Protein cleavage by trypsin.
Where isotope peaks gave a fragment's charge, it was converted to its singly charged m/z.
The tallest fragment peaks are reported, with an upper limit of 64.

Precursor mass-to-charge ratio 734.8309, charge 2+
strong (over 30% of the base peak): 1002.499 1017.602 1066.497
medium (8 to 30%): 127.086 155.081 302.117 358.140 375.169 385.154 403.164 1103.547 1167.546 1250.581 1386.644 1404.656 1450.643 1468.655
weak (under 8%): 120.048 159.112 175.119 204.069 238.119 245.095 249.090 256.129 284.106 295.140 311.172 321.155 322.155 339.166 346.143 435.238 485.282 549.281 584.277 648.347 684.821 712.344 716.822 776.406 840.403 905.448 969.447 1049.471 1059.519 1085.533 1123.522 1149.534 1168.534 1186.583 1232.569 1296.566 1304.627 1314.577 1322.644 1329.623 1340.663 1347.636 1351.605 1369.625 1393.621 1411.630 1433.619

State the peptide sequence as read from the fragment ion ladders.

For precursor m/z 734.8309 and charge 2+: neutral mass 1467.647 Da.

From a start of water plus a proton (19.018), the y ions read from the C-terminal end:
y1 175.119: +156.101 = R
y2 322.155: +147.036 = M(+15.99)
y3 435.238: +113.083 = L/I
y4 549.281: +114.043 = N
y5 712.344: +163.063 = Y
y6 840.403: +128.059 = Q
y7 969.447: +129.044 = E
y8 1066.497: +97.050 = P
y9 1167.546: +101.049 = T
y10 1314.577: +147.031 = M(+15.99)
y11 1411.630: +97.053 = P
Delta mass, final y ion to intact peptide (MH+): 57.02 = G

From the N-terminus, the b series, with one proton (1.007) as its origin:
b2 155.081: +154.074 = perhaps G + P (order unknown)
b3 302.117: +147.036 = M(+15.99)
b4 403.164: +101.047 = T

Match = GPM(+15.99)TPEQYNLM(+15.99)R, mass (calc.) = 1467.649 Da. Caveat: nothing in these steps tells L from I.

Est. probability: 99%
Fragment ions:
1066.497,y8
1002.499,y8-CH4SO
1167.546,y9
403.164,b4
385.154,b4-H2O
1103.547,y9-CH4SO
127.086,a2
1468.655,parent
302.117,b3
155.081,b2
1250.581,y10-CH4SO
375.169,a4
840.403,y6
712.344,y5
1411.630,y11
1149.534,y9-H2O
969.447,y7
339.166,b4-CH4SO
1314.577,y10
549.281,y4
1296.566,y10-H2O
238.119,b3-CH4SO
175.119,y1
776.406,y6-CH4SO
245.095,internal PM(+15.99)
648.347,y5-CH4SO
322.155,y2
1347.636,y11-CH4SO
284.106,b3-H2O
905.448,y7-CH4SO
346.143,internal PM(+15.99)T
249.090,internal M(+15.99)T
1049.471,y8-NH3
1393.621,y11-H2O
584.277,y9^2
485.282,y4-CH4SO
435.238,y3